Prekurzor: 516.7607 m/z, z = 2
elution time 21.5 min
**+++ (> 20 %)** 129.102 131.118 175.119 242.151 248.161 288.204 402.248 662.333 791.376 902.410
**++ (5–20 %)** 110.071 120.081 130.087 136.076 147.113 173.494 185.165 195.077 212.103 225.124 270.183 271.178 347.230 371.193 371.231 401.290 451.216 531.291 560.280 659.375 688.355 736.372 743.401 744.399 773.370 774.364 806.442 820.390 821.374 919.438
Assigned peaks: 175.12 (y1 +R) | 402.25 (y4 +GAV) | 531.29 (y5 +E) | 662.33 (y6 +M) | 791.38 (y7 +E) | 919.44 (y8 +Q) | 242.15 (b2 +LQ) | 371.19 (b3 +E) | 773.37 (y7-H2O) | 902.41 (y8-NH3) | 451.22 (y8-H2O++) | 225.12 (b2-NH3)
Best match: LQEMEGAVR
ID confidence: 99%
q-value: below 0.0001
Precursor neutral mass: 1031.507 Da
Stretches of unproven order: G6-V8

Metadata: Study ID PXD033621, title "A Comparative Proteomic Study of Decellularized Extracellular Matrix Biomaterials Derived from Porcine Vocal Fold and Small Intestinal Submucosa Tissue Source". The sample was taken from Sus scrofa. Conditions of this sample: material: vocal fold; treatment: decellularized. Digestion: trypsin. Analysis was carried out on Orbitrap Fusion.